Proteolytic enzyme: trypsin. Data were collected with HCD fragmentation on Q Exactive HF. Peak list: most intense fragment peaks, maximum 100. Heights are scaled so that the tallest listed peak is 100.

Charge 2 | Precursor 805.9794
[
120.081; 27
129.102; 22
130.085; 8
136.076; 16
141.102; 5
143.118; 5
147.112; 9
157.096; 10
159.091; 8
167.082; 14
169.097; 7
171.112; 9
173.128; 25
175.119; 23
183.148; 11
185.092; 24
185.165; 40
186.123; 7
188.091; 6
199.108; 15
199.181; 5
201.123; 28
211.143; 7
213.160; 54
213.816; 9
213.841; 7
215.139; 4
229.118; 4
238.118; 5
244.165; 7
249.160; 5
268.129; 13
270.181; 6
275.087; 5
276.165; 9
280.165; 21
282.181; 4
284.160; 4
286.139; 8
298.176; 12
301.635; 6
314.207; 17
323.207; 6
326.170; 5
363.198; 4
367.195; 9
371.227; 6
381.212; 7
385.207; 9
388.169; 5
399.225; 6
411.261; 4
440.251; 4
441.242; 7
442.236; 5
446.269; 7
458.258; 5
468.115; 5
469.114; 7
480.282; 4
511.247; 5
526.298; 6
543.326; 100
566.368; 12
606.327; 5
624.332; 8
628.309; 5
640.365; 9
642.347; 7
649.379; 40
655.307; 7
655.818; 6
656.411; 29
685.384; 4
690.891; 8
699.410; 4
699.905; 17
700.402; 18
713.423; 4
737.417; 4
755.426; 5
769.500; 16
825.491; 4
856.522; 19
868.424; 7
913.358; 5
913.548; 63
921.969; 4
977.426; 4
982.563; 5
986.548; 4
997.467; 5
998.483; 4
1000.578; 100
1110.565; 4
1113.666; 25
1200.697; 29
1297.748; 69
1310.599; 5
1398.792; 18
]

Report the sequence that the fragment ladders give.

Neutral mass 1609.944 Da (precursor m/z 805.9794, 2+).

The y-ion series, read from the C-terminus, with a start of 19.018 (water plus a proton):
y1 175.119: +156.101 = R
y2 276.165: +101.046 = T
y4 446.269: +170.104 = possibly A + V, or G + L/I (order not shown)
y5 543.326: +97.057 = P
y6 656.411: +113.085 = L/I
y7 769.500: +113.089 = L/I
y8 856.522: +87.022 = S
y9 913.548: +57.026 = G
y10 1000.578: +87.030 = S
y11 1113.666: +113.088 = L/I
y12 1200.697: +87.031 = S
y13 1297.748: +97.051 = P
y14 1398.792: +101.044 = T
Last y -> MH+ (whole peptide): 212.16 = possibly L/I + V (order not shown)

b series read N-terminus first; origin at a proton (1.007):
b2 213.160: +212.153 = possibly L/I + V (order not shown)
b3 314.207: +101.047 = T
b4 411.261: +97.054 = P
b 755.426: +344.165 = a stretch of undetermined residues

Together the steps give [212.153 Da]TPSLSGSLLP[170.104 Da]TR, with each open stretch written as its mass. Mass does not tell L from I, so L stands for either.

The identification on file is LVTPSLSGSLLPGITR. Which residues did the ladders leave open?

- LV: calculated 212.152, observed 212.153
- GI: calculated 170.106, observed 170.104
The peptide's calculated mass is 1609.940 Da.

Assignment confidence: 0.99
Ions assigned: internal GI-CO at 143.12; internal PS-CO at 157.10; internal PS-H2O at 167.08; internal GI at 171.11; internal VT-CO at 173.13; y1 at 175.12; internal LP-CO at 183.15; internal PS at 185.09; a2 at 185.17; internal TP at 199.11; internal VT at 201.12; internal LP at 211.14; b2 at 213.16; internal IT at 215.14; internal TPS-H2O at 268.13; y2 at 276.17; internal VTP-H2O at 280.17; internal TPS at 286.14; internal VTP at 298.18; b3 at 314.21; internal GSLL at 371.23; internal VTPS at 385.21; internal TPSL at 399.23; b4 at 411.26; y4 at 446.27; b5-H2O at 480.28; y5-NH3 at 526.30; y5 at 543.33; y13-H2O++ at 640.37; y13++ at 649.38; y6 at 656.41; y14-H2O++ at 690.89; y14++ at 699.91; y14++ M+1 at 700.40; b8-H2O at 737.42; b8 at 755.43; y7 at 769.50; y8 at 856.52; y9 at 913.55; y10-H2O at 982.56; y10 at 1000.58; y11 at 1113.67; y12 at 1200.70; y13 at 1297.75; y14 at 1398.79